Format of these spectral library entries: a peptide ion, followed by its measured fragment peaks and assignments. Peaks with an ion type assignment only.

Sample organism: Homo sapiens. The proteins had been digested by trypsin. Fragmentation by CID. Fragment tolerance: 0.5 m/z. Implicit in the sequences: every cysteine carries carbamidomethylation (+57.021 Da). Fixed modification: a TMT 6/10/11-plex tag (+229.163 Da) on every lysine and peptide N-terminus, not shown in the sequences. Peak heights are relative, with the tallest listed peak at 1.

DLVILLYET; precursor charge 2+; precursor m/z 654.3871
```text
1) 231.07,0.028 y2-H2O
2) 249.07,0.028 y2
3) 394.11,0.048 y3-H2O
4) 412.17,0.082 y3
5) 525.14,0.026 y4
6) 638.19,0.038 y5
7) 639.32,0.015 y5 isotope
8) 645.37,1.000 precursor-H2O++
9) 670.35,0.051 b4
10) 671.41,0.011 b4 isotope
11) 783.41,0.082 b5
12) 784.34,0.012 b5 isotope
13) 896.45,0.285 b6
14) 897.50,0.047 b6 isotope
15) 1059.53,0.118 b7
16) 1060.55,0.030 b7 isotope
```
Conf.: near certain, 99%

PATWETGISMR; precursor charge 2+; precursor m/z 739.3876
```text
1) 370.22,0.125 a2
2) 398.21,0.324 b2
3) 499.26,0.312 b3
4) 563.19,0.104 y5
5) 657.28,0.105 a4
6) 664.26,0.702 y6
7) 665.41,0.129 y6 isotope
8) 685.25,0.259 b4
9) 730.44,1.000 precursor-H2O++
10) 793.26,0.225 y7
11) 814.42,0.720 b5
12) 915.45,0.199 b6
13) 972.33,0.272 b7
14) 979.51,0.424 y8
15) 1080.35,0.347 y9
16) 1085.70,0.435 b8
17) 1151.47,0.146 y10
18) 1172.68,0.196 b9
19) 1303.49,0.097 b10
```
Conf.: near certain, 99%